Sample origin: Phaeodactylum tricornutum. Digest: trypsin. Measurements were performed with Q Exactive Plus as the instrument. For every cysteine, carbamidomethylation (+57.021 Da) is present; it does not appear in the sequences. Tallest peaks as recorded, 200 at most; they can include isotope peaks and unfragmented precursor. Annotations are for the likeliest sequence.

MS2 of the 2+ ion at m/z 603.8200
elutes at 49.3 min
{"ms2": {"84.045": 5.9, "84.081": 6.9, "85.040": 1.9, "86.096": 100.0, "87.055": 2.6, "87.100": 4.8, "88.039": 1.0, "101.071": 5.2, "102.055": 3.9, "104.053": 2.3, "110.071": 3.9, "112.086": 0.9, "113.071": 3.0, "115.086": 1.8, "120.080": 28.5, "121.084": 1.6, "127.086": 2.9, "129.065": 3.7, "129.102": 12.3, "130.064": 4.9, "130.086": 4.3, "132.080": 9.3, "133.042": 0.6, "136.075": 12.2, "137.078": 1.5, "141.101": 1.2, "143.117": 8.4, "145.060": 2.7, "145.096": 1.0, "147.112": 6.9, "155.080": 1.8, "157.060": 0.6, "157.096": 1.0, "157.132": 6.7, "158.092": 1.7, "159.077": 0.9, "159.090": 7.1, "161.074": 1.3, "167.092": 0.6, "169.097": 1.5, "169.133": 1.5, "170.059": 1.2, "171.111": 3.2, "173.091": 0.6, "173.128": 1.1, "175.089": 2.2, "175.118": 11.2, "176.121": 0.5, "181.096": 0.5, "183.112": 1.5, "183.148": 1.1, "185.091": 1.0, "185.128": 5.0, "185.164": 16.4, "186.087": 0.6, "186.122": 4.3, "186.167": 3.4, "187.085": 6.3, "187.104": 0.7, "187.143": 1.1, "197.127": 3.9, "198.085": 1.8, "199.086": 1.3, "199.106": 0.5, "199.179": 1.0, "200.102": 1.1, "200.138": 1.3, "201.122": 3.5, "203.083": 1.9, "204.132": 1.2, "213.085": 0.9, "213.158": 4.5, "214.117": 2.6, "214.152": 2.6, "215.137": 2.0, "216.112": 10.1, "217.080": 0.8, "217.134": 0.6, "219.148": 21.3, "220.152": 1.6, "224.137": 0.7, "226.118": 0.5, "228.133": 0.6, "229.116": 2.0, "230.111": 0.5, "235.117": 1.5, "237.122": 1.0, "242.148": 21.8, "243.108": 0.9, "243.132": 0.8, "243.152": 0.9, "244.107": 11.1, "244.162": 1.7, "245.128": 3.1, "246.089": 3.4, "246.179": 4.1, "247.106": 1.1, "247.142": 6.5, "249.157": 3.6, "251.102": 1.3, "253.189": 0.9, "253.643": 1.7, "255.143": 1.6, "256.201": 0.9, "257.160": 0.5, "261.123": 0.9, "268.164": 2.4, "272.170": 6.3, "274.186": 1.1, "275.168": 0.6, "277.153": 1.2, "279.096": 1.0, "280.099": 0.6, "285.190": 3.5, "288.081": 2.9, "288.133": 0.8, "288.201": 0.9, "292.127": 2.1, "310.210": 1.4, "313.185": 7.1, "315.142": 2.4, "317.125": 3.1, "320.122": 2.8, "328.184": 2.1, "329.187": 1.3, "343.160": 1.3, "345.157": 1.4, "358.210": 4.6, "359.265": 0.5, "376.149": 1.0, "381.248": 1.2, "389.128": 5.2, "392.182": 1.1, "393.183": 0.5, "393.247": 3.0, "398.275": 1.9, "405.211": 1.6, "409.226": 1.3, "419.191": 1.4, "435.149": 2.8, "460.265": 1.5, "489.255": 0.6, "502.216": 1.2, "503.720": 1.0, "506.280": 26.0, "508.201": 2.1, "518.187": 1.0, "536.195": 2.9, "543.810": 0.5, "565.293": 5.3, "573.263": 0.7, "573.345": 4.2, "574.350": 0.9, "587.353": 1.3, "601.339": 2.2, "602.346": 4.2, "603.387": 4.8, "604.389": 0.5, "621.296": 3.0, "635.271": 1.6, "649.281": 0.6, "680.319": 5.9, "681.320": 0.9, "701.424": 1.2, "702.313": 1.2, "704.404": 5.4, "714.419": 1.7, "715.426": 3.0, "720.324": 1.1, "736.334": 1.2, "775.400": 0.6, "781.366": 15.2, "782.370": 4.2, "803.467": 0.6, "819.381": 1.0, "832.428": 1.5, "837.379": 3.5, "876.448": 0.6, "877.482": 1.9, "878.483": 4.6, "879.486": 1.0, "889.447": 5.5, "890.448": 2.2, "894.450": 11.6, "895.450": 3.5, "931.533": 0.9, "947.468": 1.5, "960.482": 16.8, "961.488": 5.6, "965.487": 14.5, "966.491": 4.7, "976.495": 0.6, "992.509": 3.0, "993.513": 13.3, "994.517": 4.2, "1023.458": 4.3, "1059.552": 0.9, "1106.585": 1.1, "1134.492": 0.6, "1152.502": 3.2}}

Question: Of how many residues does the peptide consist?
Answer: It has 11 residues.

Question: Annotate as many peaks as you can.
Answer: y1 +R at 175.118 | y2 +V at 274.186 | y3 +W at 460.265 | y4 +L at 573.345 | y6 +SD at 775.400 | y7 +G at 832.428 | y8 +G at 889.447 | y9 +A at 960.482 | y10 +V at 1059.552 | b2 +FV at 247.142 | y1-NH3 at 158.092 | y2-NH3 at 257.160 | a2 at 219.148 | int AGG at 186.087 | int VAG at 228.133 | L/I immonium at 86.096 | D immonium at 88.039 | R-NH3 immonium at 112.086 | F immonium at 120.080 | W immonium at 159.090 | L/I immonium isotope at 87.100 | F immonium isotope at 121.084 | y1 isotope at 176.121 | a2 isotope at 220.152 | y4 isotope at 574.350 | y8 isotope at 890.448 | y9 isotope at 961.488

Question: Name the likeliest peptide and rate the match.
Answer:
- FVAGGSDLWVR (98%)
Probably mixed in: GWAMNVEWTDDPHPR [z=3] - b2 at 244.107 | y2 at 272.170 | b3 at 315.142 | y3 at 409.226 | y4 at 506.280 | y6 at 736.334 | y7 at 837.379 | y8 at 1023.458 | y9 at 1152.502